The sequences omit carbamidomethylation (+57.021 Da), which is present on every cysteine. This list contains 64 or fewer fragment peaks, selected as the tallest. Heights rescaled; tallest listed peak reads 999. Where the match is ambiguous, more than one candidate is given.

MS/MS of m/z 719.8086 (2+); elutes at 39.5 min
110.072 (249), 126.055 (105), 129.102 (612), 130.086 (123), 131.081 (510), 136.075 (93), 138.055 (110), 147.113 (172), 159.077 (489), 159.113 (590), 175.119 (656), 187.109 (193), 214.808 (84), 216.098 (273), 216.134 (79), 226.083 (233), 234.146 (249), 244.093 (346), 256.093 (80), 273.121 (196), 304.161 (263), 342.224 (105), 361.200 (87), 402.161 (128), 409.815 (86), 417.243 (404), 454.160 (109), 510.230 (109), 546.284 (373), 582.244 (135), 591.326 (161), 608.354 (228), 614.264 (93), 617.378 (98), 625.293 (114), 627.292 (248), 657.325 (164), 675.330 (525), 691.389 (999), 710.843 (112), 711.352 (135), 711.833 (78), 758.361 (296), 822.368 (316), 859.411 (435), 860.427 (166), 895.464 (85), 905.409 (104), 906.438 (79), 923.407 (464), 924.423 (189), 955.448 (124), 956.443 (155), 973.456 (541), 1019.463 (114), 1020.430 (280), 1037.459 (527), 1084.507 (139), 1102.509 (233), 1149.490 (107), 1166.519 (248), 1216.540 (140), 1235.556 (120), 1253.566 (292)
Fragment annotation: 175.119 [y1 +R], 304.161 [y2 +E], 417.243 [y3 +L], 546.284 [y4 +E], 675.330 [y5 +E], 822.368 [y6 +M(+15.99)], 923.407 [y7 +T], 1037.459 [y8 +N], 159.077 [b2 +SA], 273.121 [b3 +N], 402.161 [b4 +E], 657.325 [y5-H2O], 859.411 [y7-CH4SO], 905.409 [y7-H2O], 973.456 [y8-CH4SO], 1020.430 [y8-NH3], 510.230 [y8-H2O 2+], 1149.490 [y9-NH3], 1216.540 [y10-CH4SO], 256.093 [b3-NH3], 131.081 [a2]
Candidates, best first:
- SANENTM(+15.99)EELER - 99%
Modifications: oxidation on M7; Formula: C55H91N17O26S; Precursor mass error: -1.1 ppm; Share of listed intensity explained: 44%; Backbone bonds with an ion: 10 of 11; Measured neutral mass: 1437.603 Da; Order taken from the database: S1-A2

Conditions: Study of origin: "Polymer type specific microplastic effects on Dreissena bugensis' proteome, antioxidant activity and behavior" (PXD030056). Organism(s): Dreissena rostriformis bugensis. The sample: material: digestive gland. The sample was digested using trypsin. The peptides were measured on Q Exactive HF-X.